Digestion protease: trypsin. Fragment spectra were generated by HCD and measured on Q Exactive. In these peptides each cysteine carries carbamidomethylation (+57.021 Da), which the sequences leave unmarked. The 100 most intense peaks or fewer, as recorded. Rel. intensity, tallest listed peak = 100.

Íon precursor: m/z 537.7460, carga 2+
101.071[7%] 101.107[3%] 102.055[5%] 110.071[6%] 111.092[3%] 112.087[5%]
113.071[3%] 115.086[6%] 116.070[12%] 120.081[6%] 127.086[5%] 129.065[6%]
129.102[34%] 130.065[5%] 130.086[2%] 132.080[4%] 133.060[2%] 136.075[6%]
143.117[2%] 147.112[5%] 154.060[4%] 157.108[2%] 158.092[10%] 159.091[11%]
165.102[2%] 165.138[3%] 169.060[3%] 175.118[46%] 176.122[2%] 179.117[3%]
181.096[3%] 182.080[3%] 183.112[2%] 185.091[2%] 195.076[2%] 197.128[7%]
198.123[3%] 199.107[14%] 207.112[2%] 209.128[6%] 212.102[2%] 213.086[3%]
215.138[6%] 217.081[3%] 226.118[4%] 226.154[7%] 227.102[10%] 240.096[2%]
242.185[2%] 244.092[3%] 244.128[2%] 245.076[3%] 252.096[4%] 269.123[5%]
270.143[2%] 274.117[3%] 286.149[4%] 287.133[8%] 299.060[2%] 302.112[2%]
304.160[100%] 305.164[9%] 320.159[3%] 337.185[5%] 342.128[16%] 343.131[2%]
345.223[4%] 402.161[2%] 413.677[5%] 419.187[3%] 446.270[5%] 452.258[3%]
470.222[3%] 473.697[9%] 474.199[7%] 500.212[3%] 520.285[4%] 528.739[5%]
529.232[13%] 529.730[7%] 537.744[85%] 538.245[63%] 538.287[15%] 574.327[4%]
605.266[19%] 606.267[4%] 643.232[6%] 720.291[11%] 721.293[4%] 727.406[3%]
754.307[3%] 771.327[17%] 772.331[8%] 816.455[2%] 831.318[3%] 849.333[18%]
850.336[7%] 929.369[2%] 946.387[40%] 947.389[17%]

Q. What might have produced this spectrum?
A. KPEDWDER (0.99)

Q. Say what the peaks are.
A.
175.118 y1
304.160 y2
419.187 y3
605.266 y4
720.291 y5
849.333 y6
946.387 y7
473.697 y7++
226.154 b2
470.222 b4
771.327 b6
157.108 y1-H2O
158.092 y1-NH3
286.149 y2-H2O
287.133 y2-NH3
402.161 y3-NH3
831.318 y6-H2O
209.128 b2-NH3
337.185 b3-H2O
227.102 b4-NH3++
754.307 b6-NH3
101.107 a1
528.739 p-H2O++
529.232 p-NH3++
537.744 p++
217.081 int. ED-CO
245.076 int. ED
274.117 int. DW-CO
302.112 int. DW
342.128 int. PED
643.232 int. PEDWD
102.055 E immonium
112.087 R-NH3 immonium
159.091 W immonium
176.122 y1 iso1
305.164 y2 iso1
343.131 int. PED iso1
474.199 y7++ iso1
529.730 p-NH3++ iso1
538.245 p++ iso1
606.267 y4 iso1
721.293 y5 iso1
772.331 b6 iso1
850.336 y6 iso1
947.389 y7 iso1

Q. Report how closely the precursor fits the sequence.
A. From the calculated m/z, 537.7462, an error of -0.3 ppm follows.